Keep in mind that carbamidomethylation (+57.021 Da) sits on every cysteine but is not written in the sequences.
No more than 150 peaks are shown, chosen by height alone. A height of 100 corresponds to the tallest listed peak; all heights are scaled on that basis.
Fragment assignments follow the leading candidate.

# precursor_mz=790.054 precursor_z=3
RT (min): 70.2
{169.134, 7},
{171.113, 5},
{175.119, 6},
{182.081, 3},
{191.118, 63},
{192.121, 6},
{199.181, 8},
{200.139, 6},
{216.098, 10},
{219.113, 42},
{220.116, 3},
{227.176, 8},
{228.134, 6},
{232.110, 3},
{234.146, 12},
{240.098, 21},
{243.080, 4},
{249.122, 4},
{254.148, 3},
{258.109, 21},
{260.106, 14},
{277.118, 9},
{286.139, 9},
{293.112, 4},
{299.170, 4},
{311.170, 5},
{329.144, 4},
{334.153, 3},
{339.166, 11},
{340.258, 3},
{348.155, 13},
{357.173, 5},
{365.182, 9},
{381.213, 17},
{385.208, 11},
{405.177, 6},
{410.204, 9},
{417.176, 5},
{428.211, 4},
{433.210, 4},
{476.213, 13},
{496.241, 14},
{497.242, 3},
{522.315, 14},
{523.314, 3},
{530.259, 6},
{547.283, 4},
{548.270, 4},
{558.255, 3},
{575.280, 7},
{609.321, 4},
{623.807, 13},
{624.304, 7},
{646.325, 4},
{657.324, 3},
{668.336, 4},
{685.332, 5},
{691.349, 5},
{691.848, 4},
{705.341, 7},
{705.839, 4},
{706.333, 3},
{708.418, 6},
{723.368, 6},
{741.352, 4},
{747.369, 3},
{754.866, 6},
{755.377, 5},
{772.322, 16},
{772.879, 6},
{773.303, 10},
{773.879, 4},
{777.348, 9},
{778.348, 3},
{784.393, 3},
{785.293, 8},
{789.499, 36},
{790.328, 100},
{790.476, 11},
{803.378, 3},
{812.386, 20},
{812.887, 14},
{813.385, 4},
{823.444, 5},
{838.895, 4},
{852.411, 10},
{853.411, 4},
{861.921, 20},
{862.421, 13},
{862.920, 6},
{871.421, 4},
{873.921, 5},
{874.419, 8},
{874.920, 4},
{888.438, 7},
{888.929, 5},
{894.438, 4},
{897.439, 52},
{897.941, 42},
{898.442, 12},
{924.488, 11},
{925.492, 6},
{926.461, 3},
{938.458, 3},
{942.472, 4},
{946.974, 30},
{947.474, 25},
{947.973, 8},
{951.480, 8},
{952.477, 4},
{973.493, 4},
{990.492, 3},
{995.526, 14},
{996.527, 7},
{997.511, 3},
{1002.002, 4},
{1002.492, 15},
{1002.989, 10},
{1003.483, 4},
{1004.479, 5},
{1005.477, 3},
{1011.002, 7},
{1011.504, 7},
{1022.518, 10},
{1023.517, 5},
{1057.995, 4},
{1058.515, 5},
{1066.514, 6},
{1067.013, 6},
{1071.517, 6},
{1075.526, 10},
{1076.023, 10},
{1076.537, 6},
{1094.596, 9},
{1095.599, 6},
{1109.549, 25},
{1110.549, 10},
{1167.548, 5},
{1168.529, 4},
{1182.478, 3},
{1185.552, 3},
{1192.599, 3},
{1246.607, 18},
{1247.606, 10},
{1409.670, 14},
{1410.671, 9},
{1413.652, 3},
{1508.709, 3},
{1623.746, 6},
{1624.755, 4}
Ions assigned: nothing assigned
ID: not identified

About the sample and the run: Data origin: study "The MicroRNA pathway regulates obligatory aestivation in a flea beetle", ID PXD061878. organism=Psylliodes chrysocephalus. Sample details: material: whole body, adult females (pool of 4). The sample was digested using trypsin. The peptide ions were fragmented by HCD; the mass spectrometer was Q Exactive.